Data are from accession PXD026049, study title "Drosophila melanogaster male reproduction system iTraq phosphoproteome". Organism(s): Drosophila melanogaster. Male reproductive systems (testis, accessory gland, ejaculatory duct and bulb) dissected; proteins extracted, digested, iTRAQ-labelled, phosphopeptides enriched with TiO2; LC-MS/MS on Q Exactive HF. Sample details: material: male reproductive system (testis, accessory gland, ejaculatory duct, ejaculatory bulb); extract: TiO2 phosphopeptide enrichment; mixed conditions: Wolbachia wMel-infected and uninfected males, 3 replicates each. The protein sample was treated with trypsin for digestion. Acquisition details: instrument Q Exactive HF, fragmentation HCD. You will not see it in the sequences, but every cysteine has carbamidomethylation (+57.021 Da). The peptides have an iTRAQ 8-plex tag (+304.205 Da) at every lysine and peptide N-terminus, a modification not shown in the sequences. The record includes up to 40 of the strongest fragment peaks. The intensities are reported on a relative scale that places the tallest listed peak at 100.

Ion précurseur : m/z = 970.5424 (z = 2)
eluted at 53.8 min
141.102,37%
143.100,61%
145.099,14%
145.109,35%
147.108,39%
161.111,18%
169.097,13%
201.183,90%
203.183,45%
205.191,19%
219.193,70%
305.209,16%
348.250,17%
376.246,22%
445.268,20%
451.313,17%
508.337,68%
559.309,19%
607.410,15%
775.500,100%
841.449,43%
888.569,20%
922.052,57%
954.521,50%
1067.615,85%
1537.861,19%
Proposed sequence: AS(+79.97)GGPNALLPAVGK - confident, 99%
Calculated mass: 1939.0753 Da
Error: -2.6 ppm
Protein match: Heat shock protein 27 (Hsp27, P02518)
Location: 74-87
Measured neutral mass: 1939.070 Da
Order taken from the database: S2-L8, P10-A11
Annotated peaks: internal PA-CO = 141.102, internal PA = 169.097, tag ion = 305.209, a1 = 348.250, b1 = 376.246, b2-H3PO4 = 445.268, y1 = 451.313, y2 = 508.337, b4-H3PO4 = 559.309, y3 = 607.410, y5 = 775.500, b7-H3PO4 = 841.449, y6 = 888.569, b8-H3PO4 = 954.521, b9-H3PO4 = 1067.615